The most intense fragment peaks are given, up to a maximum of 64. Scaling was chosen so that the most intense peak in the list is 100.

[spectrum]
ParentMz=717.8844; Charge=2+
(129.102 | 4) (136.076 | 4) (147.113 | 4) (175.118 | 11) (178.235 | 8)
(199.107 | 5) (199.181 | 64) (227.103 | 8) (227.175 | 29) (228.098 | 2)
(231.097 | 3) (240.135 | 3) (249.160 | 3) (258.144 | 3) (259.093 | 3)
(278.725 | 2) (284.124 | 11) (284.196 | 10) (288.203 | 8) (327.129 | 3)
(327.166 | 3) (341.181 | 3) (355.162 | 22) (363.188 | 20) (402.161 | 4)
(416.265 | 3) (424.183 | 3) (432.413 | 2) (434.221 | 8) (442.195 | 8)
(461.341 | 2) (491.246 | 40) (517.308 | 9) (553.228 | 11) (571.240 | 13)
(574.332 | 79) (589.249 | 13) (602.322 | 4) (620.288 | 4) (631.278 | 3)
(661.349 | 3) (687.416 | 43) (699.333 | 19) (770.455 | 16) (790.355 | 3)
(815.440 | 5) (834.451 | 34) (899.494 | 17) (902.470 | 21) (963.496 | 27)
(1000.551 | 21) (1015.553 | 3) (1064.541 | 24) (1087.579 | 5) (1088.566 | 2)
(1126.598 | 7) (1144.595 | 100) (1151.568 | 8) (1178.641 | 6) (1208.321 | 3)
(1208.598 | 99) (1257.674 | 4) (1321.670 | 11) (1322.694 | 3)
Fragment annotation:
  175.118 y1
  288.203 y2
  416.265 y3
  517.308 y4
  574.332 y5
  687.416 y6
  834.451 y7
  963.496 y8
  1064.541 y9
  1151.568 y10
  1208.598 y11
  1321.670 y12
  661.349 y12 2+
  227.175 b2
  284.196 b3
  770.455 y7-CH4SO
  899.494 y8-CH4SO
  1087.579 y10-CH4SO
  1144.595 y11-CH4SO
  1257.674 y12-CH4SO
  199.181 a2
  231.097 internal TE
  240.135 internal LGS-H2O
  258.144 internal LGS
Top candidate: ILGSTEM[+15.9949]IGTQIR 0.99
Mods: oxidation on M7; Calculated monoisotopic mass: 1433.7548 Da; Mass error: -0.4 ppm; Bonds covered: 12 of 12; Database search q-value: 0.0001; Neutral mass: 1433.754 Da

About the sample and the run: Organisms in this study: Spodoptera frugiperda and Trichoplusia ni. Sample conditions: strain: High Five; material: cells; extract: tryptic peptides, high pH reversed-phase prefractionated; method: MaxQuant Andromeda peak list, HCD FTMS. The protein sample was treated with trypsin for digestion. Processing: isotope clusters collapsed and converted to charge 1; other peaks left as measured.